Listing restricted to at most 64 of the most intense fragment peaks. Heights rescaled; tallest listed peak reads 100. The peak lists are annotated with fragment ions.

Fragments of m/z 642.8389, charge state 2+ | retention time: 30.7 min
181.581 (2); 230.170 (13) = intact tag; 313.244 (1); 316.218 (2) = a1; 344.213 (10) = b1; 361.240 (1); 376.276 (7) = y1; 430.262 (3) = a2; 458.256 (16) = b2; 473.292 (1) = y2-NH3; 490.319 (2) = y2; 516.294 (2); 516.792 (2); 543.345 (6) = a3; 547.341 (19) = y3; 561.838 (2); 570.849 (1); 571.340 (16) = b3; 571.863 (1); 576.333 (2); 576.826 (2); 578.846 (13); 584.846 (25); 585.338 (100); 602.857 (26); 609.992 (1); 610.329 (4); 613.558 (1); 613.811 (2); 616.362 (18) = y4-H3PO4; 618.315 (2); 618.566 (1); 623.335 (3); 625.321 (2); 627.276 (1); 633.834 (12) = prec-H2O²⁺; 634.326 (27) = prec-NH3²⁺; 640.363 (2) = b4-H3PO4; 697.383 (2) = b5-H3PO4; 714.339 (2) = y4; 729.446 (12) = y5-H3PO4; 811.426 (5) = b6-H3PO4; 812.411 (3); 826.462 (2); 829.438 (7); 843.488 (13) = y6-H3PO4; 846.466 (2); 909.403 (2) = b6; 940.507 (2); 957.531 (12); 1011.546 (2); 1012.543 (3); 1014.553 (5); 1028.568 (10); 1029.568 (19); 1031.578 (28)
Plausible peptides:
1. (tmt)-NNIS(ph)GNK(tmt) (confidence 99%)
PTMs: a TMT 6/10/11-plex tag on the N-terminus, phosphorylation on S4 and a TMT 6/10/11-plex tag on K7
Theoretical neutral mass: 1283.6641 Da
Error: -0.6 ppm
Intensity explained: 39%
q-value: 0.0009
Order not shown by the fragments: none

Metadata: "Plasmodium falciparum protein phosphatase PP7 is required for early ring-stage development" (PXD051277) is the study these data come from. Origin (species): Plasmodium falciparum 3D7. Recorded for this sample: strain: 3D7 DiCre PP7-HA:loxP; material: schizonts (saponin-lysed parasite pellet); medium: RPMI 1640 with Albumax II in human erythrocytes; extract: SMOAC phosphopeptide enrichment, basic reversed-phase fractionation; tmt channels: vehicle (DMSO) vs rapamycin-induced PP7 disruption, 5 each; fraction: fraction 4. Enzymatic digestion was performed using trypsin. Precursors were fragmented using CID; instrument: Orbitrap Eclipse.